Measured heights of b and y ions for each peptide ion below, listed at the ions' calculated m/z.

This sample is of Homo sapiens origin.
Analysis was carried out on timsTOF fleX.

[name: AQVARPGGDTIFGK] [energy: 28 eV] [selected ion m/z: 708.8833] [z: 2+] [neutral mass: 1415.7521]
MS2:
204.134 (Intensität 1.00) y2
526.310 (Intensität 0.30) b5
565.334 (Intensität 0.65) y5
852.432 (Intensität 0.29) b9
891.457 (Intensität 0.44) y9
953.480 (Intensität 0.58) b10
1066.564 (Intensität 0.41) b11
1118.595 (Intensität 0.42) y11
1213.632 (Intensität 0.50) b12
1270.654 (Intensität 0.40) b13

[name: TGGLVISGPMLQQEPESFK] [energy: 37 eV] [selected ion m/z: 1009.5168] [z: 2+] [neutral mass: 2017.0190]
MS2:
607.309 (Intensität 1.00) y5
685.388 (Intensität 0.39) b8
864.410 (Intensität 0.18) y7
913.481 (Intensität 0.35) b10
1154.624 (Intensität 0.44) b12
1282.682 (Intensität 0.32) b13
1477.699 (Intensität 0.63) y13

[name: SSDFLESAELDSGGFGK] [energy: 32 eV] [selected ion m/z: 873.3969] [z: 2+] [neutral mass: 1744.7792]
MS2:
290.098 (Intensität 0.55) b3
437.167 (Intensität 0.56) b4
465.246 (Intensität 0.60) y5
550.251 (Intensität 0.17) b5
552.278 (Intensität 0.66) y6
667.305 (Intensität 0.69) y7
679.293 (Intensität 0.57) b6
766.325 (Intensität 0.97) b7
780.389 (Intensität 0.51) y8
837.362 (Intensität 0.40) b8
909.431 (Intensität 0.52) y9
966.405 (Intensität 0.71) b9
980.468 (Intensität 0.43) y10
1067.500 (Intensität 1.00) y11
1079.489 (Intensität 0.40) b10
1194.516 (Intensität 0.53) b11
1196.543 (Intensität 0.50) y12
1281.548 (Intensität 0.62) b12
1542.659 (Intensität 0.24) b15

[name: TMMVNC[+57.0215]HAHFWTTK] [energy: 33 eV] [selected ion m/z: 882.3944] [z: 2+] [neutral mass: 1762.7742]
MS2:
233.095 (Intensität 0.53) b2
535.287 (Intensität 0.55) y4
682.356 (Intensität 1.00) y5
819.415 (Intensität 0.21) y6
874.337 (Intensität 0.34) b7
890.452 (Intensität 0.08) y7
945.374 (Intensität 0.40) b8
1027.511 (Intensität 0.08) y8
1187.542 (Intensität 0.39) y9
1301.584 (Intensität 0.25) y10

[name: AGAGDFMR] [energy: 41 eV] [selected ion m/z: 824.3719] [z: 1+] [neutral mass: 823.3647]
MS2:
453.228 (Intensität 0.77) y3
519.220 (Intensität 0.72) b6
625.276 (Intensität 0.86) y5
650.260 (Intensität 1.00) b7
696.313 (Intensität 1.00) y6
753.335 (Intensität 0.70) y7